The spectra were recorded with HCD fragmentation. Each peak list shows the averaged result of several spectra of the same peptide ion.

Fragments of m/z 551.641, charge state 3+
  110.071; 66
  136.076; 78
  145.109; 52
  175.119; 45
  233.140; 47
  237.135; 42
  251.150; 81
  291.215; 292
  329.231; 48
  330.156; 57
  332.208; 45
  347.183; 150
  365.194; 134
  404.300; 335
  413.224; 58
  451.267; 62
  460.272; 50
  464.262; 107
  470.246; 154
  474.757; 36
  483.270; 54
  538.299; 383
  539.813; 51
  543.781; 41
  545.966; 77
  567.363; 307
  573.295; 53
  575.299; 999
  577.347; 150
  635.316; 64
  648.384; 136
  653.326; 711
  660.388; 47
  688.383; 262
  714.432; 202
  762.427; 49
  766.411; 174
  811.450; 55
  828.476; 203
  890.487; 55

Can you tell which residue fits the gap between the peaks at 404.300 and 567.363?
Subtraction gives 163.063, which matches the residue mass of tyrosine (Y) (163.063).

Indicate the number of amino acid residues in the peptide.
Length: 11 residues.

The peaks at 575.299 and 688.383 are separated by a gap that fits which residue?
It works out to 113.084, which fits leucine or isoleucine (L/I) (residue mass 113.084).

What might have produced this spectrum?
* (+144.10)-ALMDLHNFYLK(+144.10) 0.99

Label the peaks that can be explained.
imm H at 110.071, imm Y at 136.076, tag ion at 145.109, internal LH at 251.150, y1 at 291.215, b2 at 329.231, internal LHN at 365.194, y2 at 404.300, b6(2+) at 413.224, b3 at 460.272, b7(2+) at 470.246, y6-NH3(2+) at 474.757, y6(2+) at 483.270, y7(2+) at 539.813, b8(2+) at 543.781, precursor-NH3(3+) at 545.966, y3 at 567.363, b4 at 575.299, a5 at 660.388, b5 at 688.383, y4 at 714.432, y5-NH3 at 811.450, y5 at 828.476

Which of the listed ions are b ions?
b2, b3, b4, b5, b6, b7 and b8.

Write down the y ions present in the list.
y1, y2, y3, y4, y5, y6 and y7.

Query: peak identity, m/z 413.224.
Identity of m/z 413.224: b6(2+) - the first 6 residues (ALMDLH), charge 2+.